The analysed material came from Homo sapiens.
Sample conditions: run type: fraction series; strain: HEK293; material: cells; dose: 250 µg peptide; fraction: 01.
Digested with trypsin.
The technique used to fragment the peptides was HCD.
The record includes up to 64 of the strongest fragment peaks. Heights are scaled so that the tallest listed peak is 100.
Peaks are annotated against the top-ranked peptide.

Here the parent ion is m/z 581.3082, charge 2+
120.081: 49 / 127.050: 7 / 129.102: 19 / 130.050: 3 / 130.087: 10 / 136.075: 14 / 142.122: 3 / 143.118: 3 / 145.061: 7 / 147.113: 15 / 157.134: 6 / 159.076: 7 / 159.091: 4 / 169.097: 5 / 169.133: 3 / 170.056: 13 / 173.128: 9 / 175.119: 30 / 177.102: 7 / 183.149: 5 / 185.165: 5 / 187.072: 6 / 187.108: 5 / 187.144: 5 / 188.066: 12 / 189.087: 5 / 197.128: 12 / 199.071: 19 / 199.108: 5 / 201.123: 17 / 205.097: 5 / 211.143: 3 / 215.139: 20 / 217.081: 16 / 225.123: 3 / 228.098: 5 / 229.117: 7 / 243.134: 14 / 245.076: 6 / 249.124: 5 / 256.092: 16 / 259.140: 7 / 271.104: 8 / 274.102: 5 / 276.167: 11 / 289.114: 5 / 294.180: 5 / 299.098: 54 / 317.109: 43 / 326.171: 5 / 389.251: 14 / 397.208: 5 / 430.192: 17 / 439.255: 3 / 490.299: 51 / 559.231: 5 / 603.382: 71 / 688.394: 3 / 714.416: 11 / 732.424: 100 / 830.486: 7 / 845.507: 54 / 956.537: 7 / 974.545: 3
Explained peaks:
| m/z | ion |
|---|---|
| 170.056 | b2-H2O |
| 175.119 | y1 |
| 187.144 | internal IT-CO |
| 188.066 | b2 |
| 189.087 | internal SE-CO |
| 197.128 | internal IT-H2O |
| 199.071 | internal SE-H2O |
| 215.139 | internal IT |
| 217.081 | internal SE |
| 225.123 | internal EL-H2O |
| 243.134 | internal EL |
| 259.140 | y2-NH3 |
| 276.167 | y2 |
| 289.114 | a3 |
| 299.098 | b3-H2O |
| 317.109 | b3 |
| 389.251 | y3 |
| 430.192 | b4 |
| 490.299 | y4 |
| 559.231 | b5 |
| 603.382 | y5 |
| 714.416 | y6-H2O |
| 732.424 | y6 |
| 845.507 | y7 |
| 956.537 | y8-H2O |
| 974.545 | y8 |
Candidates, best first:
1. (carb)-GSELEITLTR (confident, 99%)
Formula: C48H84N14O19; Monoisotopic mass: 1160.6037 Da; Error: -1.6 ppm; Intensity explained: 67%; Protein's organism: Homo sapiens; Residues whose order the peaks leave open: G1-S2